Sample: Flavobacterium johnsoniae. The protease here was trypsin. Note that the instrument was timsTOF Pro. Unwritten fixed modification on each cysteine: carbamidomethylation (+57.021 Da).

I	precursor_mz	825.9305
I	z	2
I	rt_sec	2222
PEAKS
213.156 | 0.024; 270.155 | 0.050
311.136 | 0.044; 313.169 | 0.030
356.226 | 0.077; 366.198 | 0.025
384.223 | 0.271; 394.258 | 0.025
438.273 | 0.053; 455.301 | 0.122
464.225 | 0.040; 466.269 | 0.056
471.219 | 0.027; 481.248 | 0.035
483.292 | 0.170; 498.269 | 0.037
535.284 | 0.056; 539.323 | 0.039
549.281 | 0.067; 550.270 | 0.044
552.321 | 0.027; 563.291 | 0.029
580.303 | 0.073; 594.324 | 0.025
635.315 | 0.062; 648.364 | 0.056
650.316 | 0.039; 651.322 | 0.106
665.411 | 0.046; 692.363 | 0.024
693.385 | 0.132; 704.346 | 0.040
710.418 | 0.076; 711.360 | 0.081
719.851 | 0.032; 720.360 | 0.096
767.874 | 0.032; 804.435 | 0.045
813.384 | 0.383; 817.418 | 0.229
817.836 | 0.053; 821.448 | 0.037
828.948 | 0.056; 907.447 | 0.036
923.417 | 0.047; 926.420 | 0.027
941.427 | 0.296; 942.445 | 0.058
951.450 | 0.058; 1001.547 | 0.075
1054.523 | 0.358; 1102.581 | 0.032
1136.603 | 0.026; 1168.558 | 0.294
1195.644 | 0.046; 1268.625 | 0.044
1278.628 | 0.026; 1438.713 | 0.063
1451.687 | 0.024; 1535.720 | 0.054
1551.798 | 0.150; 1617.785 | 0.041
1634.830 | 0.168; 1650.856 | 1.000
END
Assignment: VLGNVNLQYTCELK [99%]
Mods: only the fixed ones
Calculated mass: 1649.8447 Da
Matched intensity: 67%
Bonds covered: 9 of 13
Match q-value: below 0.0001
Source protein: DNA ligase (ligA, A5FE87)
Position in protein: 100-113
Organism: Flavobacterium johnsoniae
Neutral mass: 1649.846 Da
Order not shown by the fragments: G3-N4, C11-K14
Interpreted peaks: 549.281 y4, 650.316 y5, 813.384 y6, 941.427 y7, 471.219 y7^2, 1054.523 y8, 1168.558 y9, 1438.713 y12, 719.851 y12^2, 1551.798 y13, 213.156 b2, 384.223 b4, 483.292 b5, 710.418 b7, 1001.547 b9, 1102.581 b10, 923.417 y7-H2O, 767.874 y13-NH3^2, 466.269 b5-NH3, 580.303 b6-NH3, 693.385 b7-NH3, 821.448 b8-NH3, 356.226 a4, 817.418 prec-NH3^2, 1650.856 prec